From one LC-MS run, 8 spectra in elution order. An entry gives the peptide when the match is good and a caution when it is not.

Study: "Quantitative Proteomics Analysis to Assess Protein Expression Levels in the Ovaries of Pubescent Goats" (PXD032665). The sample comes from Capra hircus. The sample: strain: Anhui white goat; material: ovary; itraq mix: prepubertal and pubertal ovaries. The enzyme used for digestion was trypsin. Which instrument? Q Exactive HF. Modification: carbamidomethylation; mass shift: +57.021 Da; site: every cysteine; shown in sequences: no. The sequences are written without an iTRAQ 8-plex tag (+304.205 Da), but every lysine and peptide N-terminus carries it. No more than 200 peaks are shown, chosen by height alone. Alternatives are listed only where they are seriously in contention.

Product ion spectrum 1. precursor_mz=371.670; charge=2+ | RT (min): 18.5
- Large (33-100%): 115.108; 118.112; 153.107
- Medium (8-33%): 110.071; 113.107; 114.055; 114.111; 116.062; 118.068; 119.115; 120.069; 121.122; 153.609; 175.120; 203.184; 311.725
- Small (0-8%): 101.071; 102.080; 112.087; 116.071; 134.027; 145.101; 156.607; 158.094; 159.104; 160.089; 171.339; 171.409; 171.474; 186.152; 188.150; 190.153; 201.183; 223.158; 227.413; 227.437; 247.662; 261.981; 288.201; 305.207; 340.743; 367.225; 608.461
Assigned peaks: -
Assignment: no peptide assigned

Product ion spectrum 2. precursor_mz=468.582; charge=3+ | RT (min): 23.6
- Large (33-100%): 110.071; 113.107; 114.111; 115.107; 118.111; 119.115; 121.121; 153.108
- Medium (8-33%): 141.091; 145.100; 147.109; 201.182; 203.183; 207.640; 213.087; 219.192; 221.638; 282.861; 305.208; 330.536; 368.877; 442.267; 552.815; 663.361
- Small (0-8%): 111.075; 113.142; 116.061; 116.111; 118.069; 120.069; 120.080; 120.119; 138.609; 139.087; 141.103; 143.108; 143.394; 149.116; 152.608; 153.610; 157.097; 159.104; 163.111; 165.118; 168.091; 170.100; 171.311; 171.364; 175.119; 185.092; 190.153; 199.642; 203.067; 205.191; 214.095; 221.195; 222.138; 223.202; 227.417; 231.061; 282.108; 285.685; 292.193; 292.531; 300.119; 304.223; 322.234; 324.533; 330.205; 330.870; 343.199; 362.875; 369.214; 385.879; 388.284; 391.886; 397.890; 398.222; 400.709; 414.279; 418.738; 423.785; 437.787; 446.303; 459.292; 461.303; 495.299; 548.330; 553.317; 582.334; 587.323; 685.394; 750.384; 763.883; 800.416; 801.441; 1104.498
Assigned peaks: -
Assignment: unassigned

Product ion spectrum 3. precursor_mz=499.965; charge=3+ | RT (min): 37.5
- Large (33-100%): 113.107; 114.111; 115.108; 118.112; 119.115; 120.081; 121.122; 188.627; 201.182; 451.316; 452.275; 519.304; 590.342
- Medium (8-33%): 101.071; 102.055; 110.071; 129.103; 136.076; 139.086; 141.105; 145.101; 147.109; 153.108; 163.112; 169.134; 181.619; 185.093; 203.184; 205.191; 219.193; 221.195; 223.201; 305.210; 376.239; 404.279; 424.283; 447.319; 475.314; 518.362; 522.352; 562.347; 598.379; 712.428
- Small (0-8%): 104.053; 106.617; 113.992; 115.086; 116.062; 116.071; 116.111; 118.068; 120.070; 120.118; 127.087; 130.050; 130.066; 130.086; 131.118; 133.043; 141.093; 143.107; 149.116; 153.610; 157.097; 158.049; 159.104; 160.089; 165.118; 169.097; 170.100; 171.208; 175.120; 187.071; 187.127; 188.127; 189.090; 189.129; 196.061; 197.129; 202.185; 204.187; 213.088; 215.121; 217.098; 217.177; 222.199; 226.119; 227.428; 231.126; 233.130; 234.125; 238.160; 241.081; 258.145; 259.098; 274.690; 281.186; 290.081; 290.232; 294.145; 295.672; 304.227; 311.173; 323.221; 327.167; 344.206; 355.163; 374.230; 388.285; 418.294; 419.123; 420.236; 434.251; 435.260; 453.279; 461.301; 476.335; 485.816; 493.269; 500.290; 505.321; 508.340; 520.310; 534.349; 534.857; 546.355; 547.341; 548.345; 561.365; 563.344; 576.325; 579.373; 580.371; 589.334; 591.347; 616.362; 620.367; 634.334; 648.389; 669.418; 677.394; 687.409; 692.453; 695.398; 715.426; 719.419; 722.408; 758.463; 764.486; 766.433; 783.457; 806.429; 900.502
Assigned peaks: -
Assignment: not identified

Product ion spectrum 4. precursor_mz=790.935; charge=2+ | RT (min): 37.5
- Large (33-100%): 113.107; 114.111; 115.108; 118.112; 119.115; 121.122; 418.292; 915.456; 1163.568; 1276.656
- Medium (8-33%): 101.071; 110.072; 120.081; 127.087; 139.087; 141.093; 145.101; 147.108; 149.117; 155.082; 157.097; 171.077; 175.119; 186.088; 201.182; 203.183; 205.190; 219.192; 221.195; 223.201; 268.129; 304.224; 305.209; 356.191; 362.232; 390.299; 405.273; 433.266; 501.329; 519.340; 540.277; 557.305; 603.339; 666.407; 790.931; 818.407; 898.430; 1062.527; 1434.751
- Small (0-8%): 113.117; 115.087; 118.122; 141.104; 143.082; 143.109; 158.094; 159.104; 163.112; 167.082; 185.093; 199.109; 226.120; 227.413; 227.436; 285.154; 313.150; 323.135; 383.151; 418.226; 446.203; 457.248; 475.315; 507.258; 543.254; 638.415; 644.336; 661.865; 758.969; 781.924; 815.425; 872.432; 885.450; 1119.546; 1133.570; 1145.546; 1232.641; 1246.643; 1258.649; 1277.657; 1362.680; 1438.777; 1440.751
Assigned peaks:
121.122: reporter
113.107: reporter
119.115: reporter
118.112: reporter
114.111: reporter
115.108: reporter
915.456: y_9
1163.568: y_11
418.292: b_1
356.191: y_3-NH3
1062.527: y_10
175.119: y_1
790.931: p^2
390.299: a_1
666.407: b_3
501.329: b_2-H2O
540.277: y_5-NH3
519.340: b_2
557.305: y_5
818.407: y_8
898.430: y_9-NH3
1145.546: y_11-H2O
644.336: y_6
638.415: a_3
118.122: reporter
113.117: reporter
781.924: p-H2O^2
158.094: y_1-NH3
Assignment: LTFPSSSPSPTR
Match confidence: 85%

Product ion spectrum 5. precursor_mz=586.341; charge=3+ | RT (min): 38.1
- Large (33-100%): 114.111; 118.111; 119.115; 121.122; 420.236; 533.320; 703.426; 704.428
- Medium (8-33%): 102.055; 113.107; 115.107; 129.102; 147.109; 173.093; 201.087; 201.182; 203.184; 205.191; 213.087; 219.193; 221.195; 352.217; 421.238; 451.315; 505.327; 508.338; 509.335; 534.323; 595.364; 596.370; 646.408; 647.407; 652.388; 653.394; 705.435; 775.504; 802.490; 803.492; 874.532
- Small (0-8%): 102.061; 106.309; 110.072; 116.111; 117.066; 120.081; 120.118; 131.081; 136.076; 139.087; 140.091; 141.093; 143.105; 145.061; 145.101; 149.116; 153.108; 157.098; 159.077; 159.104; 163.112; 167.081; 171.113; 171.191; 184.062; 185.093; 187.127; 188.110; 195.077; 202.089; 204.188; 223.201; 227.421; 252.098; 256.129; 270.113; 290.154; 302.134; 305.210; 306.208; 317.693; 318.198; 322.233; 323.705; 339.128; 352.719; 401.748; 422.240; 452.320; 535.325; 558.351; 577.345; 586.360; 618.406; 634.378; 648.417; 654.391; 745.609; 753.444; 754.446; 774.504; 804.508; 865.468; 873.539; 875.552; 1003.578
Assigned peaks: -
Assignment: no reliable match

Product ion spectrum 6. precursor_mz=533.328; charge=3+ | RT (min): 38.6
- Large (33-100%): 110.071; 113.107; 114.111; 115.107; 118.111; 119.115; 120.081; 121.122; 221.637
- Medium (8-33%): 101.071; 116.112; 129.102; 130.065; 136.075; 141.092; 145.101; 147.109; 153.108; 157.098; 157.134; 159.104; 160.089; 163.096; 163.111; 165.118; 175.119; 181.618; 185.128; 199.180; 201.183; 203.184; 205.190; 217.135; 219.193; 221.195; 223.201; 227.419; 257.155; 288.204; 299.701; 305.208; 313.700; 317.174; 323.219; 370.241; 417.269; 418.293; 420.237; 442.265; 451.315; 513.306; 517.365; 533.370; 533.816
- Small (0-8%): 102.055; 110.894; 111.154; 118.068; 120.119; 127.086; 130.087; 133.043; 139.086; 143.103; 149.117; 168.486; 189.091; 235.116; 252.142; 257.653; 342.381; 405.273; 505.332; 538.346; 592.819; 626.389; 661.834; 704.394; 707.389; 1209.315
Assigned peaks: -
Assignment: no reliable match

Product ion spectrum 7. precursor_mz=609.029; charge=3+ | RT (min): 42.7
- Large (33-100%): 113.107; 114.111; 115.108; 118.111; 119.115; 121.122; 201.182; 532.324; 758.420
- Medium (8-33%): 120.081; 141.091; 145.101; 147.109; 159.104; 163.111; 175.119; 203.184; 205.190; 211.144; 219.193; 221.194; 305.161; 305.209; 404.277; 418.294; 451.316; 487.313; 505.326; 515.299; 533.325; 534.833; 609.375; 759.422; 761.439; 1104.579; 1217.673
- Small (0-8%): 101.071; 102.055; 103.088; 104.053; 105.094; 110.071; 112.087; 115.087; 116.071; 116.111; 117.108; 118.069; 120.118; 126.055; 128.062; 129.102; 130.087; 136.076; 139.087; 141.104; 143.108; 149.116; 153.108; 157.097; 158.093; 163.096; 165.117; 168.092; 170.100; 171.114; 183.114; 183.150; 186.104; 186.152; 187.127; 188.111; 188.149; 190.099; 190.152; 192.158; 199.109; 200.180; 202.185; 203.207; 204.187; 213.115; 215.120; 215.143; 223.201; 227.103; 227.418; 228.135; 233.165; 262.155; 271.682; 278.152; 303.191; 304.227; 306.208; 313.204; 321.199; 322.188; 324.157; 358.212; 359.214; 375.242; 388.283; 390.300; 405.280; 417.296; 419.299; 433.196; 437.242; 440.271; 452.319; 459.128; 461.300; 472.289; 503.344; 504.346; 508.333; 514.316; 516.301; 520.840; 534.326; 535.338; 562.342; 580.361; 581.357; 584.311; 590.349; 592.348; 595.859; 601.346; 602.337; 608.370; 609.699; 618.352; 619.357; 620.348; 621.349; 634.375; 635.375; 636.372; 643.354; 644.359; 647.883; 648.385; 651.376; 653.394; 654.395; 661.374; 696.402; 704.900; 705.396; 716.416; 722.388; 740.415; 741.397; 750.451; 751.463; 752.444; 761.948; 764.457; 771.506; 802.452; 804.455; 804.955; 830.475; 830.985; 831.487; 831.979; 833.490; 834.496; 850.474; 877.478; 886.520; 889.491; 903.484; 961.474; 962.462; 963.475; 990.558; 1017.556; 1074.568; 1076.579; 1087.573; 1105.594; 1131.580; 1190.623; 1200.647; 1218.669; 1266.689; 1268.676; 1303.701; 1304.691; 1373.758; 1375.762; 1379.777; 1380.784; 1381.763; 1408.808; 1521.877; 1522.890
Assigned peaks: -
Assignment: no reliable match

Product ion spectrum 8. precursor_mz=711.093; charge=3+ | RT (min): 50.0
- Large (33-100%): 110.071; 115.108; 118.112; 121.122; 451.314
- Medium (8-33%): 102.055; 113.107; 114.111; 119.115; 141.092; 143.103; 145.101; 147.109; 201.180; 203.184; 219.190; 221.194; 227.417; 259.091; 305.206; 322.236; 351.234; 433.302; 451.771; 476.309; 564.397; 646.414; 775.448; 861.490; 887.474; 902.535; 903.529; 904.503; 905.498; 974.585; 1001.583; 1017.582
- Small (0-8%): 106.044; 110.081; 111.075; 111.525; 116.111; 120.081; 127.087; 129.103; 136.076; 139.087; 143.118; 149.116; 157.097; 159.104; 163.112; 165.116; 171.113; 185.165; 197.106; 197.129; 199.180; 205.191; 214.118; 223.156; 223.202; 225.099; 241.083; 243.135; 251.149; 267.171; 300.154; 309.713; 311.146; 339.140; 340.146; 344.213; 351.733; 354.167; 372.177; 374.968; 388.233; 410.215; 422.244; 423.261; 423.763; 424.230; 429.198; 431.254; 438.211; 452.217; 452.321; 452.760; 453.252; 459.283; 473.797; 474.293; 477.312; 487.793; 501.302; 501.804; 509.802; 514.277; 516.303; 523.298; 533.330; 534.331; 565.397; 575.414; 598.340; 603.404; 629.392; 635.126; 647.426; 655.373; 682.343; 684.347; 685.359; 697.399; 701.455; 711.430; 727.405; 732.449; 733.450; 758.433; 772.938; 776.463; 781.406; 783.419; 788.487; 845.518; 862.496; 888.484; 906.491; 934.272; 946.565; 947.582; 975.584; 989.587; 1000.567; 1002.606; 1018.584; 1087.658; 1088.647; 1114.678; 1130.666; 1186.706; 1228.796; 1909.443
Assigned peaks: -
Assignment: no reliable match